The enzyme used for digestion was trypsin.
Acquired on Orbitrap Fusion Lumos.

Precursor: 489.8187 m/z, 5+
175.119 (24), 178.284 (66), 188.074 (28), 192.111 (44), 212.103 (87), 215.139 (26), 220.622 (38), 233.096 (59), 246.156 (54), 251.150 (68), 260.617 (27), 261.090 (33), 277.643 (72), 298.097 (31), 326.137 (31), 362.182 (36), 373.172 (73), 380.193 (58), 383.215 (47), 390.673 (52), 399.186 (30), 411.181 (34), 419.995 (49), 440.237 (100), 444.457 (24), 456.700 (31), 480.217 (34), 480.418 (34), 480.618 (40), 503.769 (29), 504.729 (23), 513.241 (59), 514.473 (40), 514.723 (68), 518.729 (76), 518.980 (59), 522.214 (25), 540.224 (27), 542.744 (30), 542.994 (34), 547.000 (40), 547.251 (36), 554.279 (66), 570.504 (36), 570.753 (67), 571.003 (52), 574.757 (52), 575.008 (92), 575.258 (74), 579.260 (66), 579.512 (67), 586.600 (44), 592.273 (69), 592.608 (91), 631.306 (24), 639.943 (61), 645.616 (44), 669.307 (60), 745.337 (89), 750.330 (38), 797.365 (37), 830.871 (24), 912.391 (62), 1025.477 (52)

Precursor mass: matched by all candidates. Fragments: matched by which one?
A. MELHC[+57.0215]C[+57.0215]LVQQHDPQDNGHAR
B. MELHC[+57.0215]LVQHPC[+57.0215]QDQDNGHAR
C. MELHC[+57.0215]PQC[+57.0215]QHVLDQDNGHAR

C, that is, MELHC[+57.0215]PQC[+57.0215]QHVLDQDNGHAR. Match counts for b and y ions: 14 for A, 16 for B and 19 for C.

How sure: confident, 99%
What each peak is: 175.119 [y1], 192.111 [y3++], 220.622 [y4++], 233.096 [a2], 246.156 [y2], 261.090 [b2], 277.643 [y5++], 362.182 [internal ELH-H2O], 380.193 [internal ELH], 383.215 [y3], 390.673 [y7-NH3++], 399.186 [y7++], 411.181 [internal LHC[+57.0215]], 440.237 [y4], 456.700 [y8++], 504.729 [y9-NH3++], 513.241 [y9++], 540.224 [internal ELHC[+57.0215]], 554.279 [y5], 592.273 [y15+++], 592.608 [y15+++ isotope], 631.306 [y11++], 645.616 [y16+++], 669.307 [y6], 797.365 [y7], 830.871 [y14-NH3++], 912.391 [y8], 1025.477 [y9]